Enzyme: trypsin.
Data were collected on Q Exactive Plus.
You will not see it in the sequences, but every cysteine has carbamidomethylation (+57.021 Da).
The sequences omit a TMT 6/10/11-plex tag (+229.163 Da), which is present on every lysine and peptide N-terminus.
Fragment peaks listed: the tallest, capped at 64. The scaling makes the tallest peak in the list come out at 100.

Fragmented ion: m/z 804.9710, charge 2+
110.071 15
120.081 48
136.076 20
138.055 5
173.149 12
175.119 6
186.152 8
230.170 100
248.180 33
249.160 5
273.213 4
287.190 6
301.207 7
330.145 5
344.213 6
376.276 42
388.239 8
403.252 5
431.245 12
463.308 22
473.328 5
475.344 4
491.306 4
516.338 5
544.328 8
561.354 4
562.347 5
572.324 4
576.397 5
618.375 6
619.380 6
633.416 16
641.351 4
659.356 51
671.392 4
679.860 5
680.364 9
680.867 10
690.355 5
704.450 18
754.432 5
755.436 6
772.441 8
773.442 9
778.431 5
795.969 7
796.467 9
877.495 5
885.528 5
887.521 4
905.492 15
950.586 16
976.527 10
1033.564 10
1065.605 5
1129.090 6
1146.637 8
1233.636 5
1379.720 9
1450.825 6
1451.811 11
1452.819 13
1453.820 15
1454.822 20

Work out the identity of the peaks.
- 376.276: y_1+
- 463.308: y_2+
- 576.397: y_3+
- 633.416: y_4+
- 704.450: y_5+
- 950.586: y_7+
- 1065.605: y_8+
- 287.190: b_1+
- 344.213: b_2+
- 431.245: b_3+
- 544.328: b_4+
- 659.356: b_5+
- 905.492: b_7+
- 976.527: b_8+
- 1146.637: b_10+
- 641.351: b_5-H2O+
- 403.252: a_3+
- 516.338: a_4+
- 877.495: a_7+
- 795.969: prec-H2O++
- 120.081: imm(F)
- 230.170: cleaved tag
- 796.467: prec-H2O++ 13C

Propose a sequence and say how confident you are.
GGSLDFVAGLSK, near certain, 99%